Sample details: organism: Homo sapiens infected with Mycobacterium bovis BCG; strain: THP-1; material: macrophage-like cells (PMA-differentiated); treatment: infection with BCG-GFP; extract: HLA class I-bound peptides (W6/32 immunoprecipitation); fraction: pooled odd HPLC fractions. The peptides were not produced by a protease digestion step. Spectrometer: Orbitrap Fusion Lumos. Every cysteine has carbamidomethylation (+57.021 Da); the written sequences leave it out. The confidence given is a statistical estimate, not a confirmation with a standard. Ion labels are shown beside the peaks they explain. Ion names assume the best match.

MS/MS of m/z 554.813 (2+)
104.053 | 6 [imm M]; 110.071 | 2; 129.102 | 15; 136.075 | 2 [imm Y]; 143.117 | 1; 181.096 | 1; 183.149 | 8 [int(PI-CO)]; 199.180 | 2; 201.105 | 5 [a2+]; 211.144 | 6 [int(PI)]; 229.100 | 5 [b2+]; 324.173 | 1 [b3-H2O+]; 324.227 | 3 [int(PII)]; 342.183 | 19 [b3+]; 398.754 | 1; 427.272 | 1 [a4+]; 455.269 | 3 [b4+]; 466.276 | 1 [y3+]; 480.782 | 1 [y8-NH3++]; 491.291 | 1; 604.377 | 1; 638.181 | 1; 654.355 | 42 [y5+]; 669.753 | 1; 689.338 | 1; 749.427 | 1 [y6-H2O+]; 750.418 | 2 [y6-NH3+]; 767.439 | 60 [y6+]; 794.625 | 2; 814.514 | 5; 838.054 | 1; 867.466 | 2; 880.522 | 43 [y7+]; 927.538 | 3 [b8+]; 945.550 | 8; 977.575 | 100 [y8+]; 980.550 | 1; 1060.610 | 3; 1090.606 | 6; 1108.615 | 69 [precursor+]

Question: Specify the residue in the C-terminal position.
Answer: Tyrosine (Y)

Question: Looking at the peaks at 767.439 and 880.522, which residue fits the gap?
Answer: The gap amounts to 113.083; the matching residue is leucine or isoleucine (L/I) at residue mass 113.084.

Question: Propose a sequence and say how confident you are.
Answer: MPIITSKRY (0.99)

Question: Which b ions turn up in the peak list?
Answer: b2, b3, b4 and b8.

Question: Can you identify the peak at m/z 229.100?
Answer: At m/z 229.100: b2+, corresponding to the first 2 residues (MP), charge 1+.

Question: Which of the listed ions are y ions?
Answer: y3, y5, y6, y7 and y8.